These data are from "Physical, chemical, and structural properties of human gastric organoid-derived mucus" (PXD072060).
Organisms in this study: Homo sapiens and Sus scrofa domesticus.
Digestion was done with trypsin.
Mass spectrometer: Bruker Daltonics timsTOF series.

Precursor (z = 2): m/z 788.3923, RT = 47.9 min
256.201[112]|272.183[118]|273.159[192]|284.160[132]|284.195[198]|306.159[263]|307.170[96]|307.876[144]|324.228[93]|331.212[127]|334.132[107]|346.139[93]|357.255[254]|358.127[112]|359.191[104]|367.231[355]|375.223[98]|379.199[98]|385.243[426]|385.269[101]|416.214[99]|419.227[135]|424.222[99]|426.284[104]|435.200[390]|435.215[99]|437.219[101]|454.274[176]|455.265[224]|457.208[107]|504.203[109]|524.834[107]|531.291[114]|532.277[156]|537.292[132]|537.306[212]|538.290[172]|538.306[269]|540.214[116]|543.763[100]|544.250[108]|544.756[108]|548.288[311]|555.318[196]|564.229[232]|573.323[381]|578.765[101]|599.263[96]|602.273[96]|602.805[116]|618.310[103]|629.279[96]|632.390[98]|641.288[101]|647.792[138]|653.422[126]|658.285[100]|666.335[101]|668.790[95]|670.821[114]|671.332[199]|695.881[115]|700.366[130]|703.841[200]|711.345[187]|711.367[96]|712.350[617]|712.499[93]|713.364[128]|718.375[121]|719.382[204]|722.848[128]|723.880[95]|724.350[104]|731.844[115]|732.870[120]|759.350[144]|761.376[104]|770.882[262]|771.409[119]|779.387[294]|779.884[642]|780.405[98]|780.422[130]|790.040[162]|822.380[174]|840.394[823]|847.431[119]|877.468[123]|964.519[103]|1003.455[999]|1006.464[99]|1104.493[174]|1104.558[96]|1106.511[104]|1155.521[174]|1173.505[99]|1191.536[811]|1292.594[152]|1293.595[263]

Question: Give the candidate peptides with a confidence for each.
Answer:
  LGLTSTYEYLEMR (prob. 0.99)

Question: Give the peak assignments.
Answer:
| m/z | ion |
|---|---|
| 1003.455 | y7 |
| 840.394 | y6 |
| 1191.536 | y9 |
| 779.884 | precursor-NH3^2 |
| 385.243 | b4 |
| 435.200 | y3 |
| 573.323 | b6 |
| 367.231 | b4-H2O |
| 548.288 | y4 |
| 779.387 | precursor-H2O^2 |
| 306.159 | y2 |
| 284.195 | b3 |
| 555.318 | b6-H2O |
| 711.345 | y5 |
| 454.274 | b5-H2O |
| 822.380 | y6-H2O |
| 1104.493 | y8 |
| 1292.594 | y10 |
| 722.848 | y12-H2O^2 |
| 718.375 | b7-H2O |
| 847.431 | b8-H2O |
| 731.844 | y12^2 |
| 256.201 | a3 |
| 544.250 | y8-NH3^2 |
| 544.756 | y8-NH3^2 iso1 |
| 359.191 | internal GLTS |
| 1173.505 | y9-H2O |

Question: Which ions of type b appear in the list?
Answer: b3, b4 and b6.

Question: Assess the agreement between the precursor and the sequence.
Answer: With a calculated m/z of 788.3898, the error comes to +3.2 ppm.

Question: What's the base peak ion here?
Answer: m/z 1003.455 = y7; the last 7 residues (YEYLEMR), charge 1+.

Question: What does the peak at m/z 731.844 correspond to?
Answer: m/z 731.844: y12^2, the last 12 residues (GLTSTYEYLEMR), charge 2+.